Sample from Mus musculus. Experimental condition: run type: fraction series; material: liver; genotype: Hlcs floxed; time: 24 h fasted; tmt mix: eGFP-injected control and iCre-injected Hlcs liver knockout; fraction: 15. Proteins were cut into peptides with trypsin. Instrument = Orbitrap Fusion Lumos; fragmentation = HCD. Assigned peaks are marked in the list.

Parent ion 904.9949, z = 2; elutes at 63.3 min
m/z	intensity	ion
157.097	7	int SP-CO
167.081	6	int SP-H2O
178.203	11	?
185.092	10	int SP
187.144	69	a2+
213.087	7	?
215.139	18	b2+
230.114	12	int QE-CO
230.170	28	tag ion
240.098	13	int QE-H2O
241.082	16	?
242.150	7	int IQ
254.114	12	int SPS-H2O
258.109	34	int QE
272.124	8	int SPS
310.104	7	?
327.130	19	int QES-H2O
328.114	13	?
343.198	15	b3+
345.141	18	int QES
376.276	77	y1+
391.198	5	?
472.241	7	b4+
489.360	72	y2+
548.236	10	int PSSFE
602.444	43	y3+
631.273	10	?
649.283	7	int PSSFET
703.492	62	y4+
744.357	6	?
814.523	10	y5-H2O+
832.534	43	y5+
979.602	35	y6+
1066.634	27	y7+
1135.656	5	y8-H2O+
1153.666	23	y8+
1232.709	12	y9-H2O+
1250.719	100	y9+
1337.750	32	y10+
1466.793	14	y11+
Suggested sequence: TIQESPSSFETLLK[TMT6plex] (prob. 0.99)
PTMs: a TMT 6/10/11-plex tag on K14 | Chemical formula: C78[13C]4H134N17[15N]O27 | Calculated mass: 1807.9770 Da | Intensity explained: 92% | Bonds covered: 12 of 13 | Order taken from the database: T1-I2